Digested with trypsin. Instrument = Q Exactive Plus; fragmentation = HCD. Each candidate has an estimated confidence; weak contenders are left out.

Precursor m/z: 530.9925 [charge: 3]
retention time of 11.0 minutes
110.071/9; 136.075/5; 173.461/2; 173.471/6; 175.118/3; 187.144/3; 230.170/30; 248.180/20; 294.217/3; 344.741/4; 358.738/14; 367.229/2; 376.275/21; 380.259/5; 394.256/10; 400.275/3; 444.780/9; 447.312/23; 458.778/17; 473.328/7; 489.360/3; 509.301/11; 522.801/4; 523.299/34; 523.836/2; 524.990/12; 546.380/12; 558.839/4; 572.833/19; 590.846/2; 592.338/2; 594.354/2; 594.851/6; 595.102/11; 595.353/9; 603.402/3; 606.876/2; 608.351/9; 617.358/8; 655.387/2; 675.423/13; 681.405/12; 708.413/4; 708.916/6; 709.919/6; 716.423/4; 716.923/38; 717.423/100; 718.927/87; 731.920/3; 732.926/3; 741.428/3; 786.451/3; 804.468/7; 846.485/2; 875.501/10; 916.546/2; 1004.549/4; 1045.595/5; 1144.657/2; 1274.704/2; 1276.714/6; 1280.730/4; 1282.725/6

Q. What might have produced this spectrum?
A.
1. (+229.16)-K(+229.16)EAEEVAK(+229.16) (near certain)

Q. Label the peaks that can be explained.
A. 376.275 = y1, 447.312 = y2, 546.380 = y3, 675.423 = y4, 804.468 = y5, 875.501 = y6, 1004.549 = y7, 294.217 = b1 2+, 358.738 = b2 2+, 394.256 = b3 2+, 916.546 = b4, 458.778 = b4 2+, 1045.595 = b5, 523.299 = b5 2+, 1144.657 = b6, 572.833 = b6 2+, 608.351 = b7 2+, 786.451 = y5-H2O, 524.990 = precursor-H2O 3+, 230.170 = tag ion

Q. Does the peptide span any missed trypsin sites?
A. Cleavage did not occur after K1; the total is 1.

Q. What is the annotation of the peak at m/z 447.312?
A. The peak at m/z 447.312 is y2: the last 2 residues (AK), charge 1+.